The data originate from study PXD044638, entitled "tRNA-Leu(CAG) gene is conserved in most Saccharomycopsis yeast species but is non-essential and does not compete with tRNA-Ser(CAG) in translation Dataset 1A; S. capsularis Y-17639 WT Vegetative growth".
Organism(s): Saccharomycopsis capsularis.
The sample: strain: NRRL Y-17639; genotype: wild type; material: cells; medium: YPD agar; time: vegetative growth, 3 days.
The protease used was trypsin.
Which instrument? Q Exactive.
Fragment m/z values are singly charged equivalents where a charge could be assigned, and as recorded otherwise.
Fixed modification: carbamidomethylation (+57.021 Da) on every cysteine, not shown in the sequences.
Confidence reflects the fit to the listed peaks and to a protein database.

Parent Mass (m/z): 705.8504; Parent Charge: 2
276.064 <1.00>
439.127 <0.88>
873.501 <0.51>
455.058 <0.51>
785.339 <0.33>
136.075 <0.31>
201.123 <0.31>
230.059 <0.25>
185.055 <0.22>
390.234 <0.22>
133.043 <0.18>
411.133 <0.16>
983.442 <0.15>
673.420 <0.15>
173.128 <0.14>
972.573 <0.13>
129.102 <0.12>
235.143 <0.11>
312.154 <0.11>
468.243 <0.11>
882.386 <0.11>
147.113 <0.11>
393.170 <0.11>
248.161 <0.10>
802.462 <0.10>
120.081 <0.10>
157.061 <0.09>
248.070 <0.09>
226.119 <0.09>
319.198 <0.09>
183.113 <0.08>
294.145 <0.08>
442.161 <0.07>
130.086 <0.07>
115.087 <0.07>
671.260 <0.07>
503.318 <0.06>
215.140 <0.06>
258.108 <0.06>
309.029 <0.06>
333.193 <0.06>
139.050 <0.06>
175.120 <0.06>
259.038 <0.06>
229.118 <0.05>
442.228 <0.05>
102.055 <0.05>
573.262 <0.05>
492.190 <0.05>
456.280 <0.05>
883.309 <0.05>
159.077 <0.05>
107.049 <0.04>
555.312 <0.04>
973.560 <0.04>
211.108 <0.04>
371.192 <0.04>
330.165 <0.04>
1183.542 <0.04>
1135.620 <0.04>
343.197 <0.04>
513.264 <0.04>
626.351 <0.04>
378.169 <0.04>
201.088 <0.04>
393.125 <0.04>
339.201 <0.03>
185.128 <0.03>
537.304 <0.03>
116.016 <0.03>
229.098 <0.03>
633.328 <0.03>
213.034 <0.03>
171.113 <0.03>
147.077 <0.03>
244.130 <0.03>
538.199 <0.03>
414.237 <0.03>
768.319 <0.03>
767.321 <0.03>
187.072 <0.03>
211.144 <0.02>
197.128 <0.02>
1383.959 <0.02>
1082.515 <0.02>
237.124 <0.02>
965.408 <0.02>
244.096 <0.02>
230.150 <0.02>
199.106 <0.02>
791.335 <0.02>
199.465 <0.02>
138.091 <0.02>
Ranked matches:
* CDYVAEGLIAATK (confidence 99%)
Molecular formula: C61H99N15O21S
Monoisotopic mass: 1409.6861 Da
Mass error: +0.1 ppm
Matched intensity: 51%
Cleavages seen: 10 of 12
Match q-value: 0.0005
Protein match: Succinate--CoA ligase [ADP-forming] subunit beta, mitochondrial (DASC09_016000, A0AAV5QIG4)
Location: 356-368
Order not fixed by the main ion series: C1-D2, G7-L8
What each peak is: 102.055 imm. E, 129.102 y1-H2O, 130.086 y1-NH3, 133.043 a1, 136.075 imm. Y, 147.113 y1, 159.077 EG-CO internal, 171.113 VA internal, 185.128 IA internal, 187.072 EG internal, 201.088 AE internal, 226.119 AAT-H2O internal, 230.150 y2-H2O, 244.130 AAT internal, 248.070 a2, 248.161 y2, 258.108 AEG internal, 276.064 b2, 319.198 y3, 371.192 AEGL internal, 390.234 y4, 411.133 a3, 439.127 b3, 503.318 y5, 538.199 b4, 673.420 y7, 802.462 y8, 873.501 y9, 972.573 y10, 1135.620 y11